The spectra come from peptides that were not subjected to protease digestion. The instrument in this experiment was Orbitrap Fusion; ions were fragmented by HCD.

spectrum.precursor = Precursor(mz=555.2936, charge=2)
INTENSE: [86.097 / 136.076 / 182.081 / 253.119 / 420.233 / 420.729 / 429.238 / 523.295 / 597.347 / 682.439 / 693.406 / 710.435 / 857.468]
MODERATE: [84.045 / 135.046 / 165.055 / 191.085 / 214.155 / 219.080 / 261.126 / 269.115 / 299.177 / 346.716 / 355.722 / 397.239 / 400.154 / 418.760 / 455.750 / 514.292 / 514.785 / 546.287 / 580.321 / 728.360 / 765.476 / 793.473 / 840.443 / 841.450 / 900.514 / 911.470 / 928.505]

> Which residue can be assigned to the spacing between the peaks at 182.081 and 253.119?
Spacing 71.038 -> alanine (A), residue mass 71.037.

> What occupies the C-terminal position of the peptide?
Tyrosine, i.e. Y.

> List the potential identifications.
QLRAQIM(+15.99)AY (0.99)

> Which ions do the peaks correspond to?
84.045 is Q-NH3 immonium, 86.097 is L/I immonium, 136.076 is Y immonium, 182.081 is y1, 191.085 is M(+15.99)A-CO internal, 214.155 is a2, 219.080 is M(+15.99)A internal, 253.119 is y2, 261.126 is IM(+15.99) internal, 299.177 is b5++, 346.716 is b6-H2O++, 355.722 is b6++, 400.154 is y3, 420.233 is b7-H2O++, 429.238 is b7++, 455.750 is b8-H2O++, 523.295 is parent-CH4SO++, 546.287 is parent-H2O++, 580.321 is b5-NH3, 597.347 is b5, 682.439 is a6, 693.406 is b6-NH3, 710.435 is b6, 793.473 is b7-CH4SO, 840.443 is b7-NH3, 857.468 is b7, 900.514 is a8, 911.470 is b8-NH3, 928.505 is b8

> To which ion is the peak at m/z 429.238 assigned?
The peak at m/z 429.238 is b7++: the first 7 residues (QLRAQIM), charge 2+.